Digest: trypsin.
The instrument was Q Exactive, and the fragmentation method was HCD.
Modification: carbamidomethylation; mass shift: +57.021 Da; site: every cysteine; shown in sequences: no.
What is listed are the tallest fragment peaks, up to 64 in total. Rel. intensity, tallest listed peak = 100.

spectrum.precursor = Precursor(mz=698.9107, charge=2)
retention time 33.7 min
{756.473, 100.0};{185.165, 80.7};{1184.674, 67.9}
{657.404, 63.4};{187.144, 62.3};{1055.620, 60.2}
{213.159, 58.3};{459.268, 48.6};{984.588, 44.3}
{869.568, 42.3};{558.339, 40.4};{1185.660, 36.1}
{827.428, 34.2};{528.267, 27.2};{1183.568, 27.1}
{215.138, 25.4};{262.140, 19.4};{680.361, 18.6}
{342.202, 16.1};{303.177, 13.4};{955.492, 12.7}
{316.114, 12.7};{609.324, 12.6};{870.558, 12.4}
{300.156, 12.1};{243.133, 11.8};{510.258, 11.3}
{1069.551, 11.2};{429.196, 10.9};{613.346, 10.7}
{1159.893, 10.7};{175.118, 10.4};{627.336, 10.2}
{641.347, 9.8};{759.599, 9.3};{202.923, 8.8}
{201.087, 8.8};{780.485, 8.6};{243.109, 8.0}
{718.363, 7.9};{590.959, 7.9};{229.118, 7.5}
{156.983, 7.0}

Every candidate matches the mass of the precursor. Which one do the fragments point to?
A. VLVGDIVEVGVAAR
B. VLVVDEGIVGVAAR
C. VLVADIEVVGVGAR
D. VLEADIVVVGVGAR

D, VLEADIVVVGVGAR.

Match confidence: very high, 99%
Ion assignments: y1 at 175.118, a2 at 185.165, internal-EA at 201.087, b2 at 213.159, internal-LE-CO at 215.138, internal-DI at 229.118, internal-LE at 243.133, internal-ADI at 300.156, y3 at 303.177, internal-EAD at 316.114, b3 at 342.202, internal-LEAD at 429.196, y5 at 459.268, b5-H2O at 510.258, b5 at 528.267, y6 at 558.339, b6 at 641.347, y7 at 657.404, y8 at 756.473, y9 at 869.568, y10 at 984.588, y11 at 1055.620, y12 at 1184.674